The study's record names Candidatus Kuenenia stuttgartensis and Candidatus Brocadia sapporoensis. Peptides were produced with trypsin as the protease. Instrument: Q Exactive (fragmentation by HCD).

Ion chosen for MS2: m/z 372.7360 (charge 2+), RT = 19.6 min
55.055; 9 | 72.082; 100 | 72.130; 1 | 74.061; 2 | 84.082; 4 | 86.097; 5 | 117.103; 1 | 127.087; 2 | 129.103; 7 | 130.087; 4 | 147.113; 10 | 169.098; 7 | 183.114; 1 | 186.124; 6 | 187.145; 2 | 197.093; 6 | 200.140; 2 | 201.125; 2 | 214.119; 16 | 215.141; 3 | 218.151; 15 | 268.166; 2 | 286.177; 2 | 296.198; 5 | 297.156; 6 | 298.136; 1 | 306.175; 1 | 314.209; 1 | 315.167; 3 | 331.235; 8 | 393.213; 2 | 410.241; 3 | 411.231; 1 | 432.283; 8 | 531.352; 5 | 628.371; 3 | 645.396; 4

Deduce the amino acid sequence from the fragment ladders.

The neutral mass calculated from the precursor m/z 372.7360 and charge 2+ is 743.457 Da.

Reading from the C-terminal end, the y series starts at water plus a proton (19.018):
y1 147.113: +128.095 = K
y2 218.151: +71.038 = A
y3 331.235: +113.084 = L/I
y4 432.283: +101.048 = T
y5 531.352: +99.069 = V
y6 645.396: +114.044 = N
Last y -> MH+ (whole peptide): 99.07 = V

The spectrum is assigned to VNVTLAK, calculated mass 743.454 Da. The ladders do not distinguish L from I.

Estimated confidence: 0.99
Peak identities: [(147.113, "y1"), (218.151, "y2"), (331.235, "y3"), (432.283, "y4"), (531.352, "y5"), (645.396, "y6"), (214.119, "b2"), (129.103, "y1-H2O"), (130.087, "y1-NH3"), (200.140, "y2-H2O"), (201.125, "y2-NH3"), (314.209, "y3-NH3"), (628.371, "y6-NH3"), (197.093, "b2-NH3"), (186.124, "a2"), (187.145, "int(TL-CO)"), (215.141, "int(TL)"), (268.166, "int(TLA-H2O)"), (286.177, "int(TLA)"), (297.156, "int(NVT-H2O)"), (315.167, "int(NVT)"), (72.082, "immonium V"), (74.061, "immonium T"), (84.082, "immonium K-NH3"), (86.097, "immonium L/I")]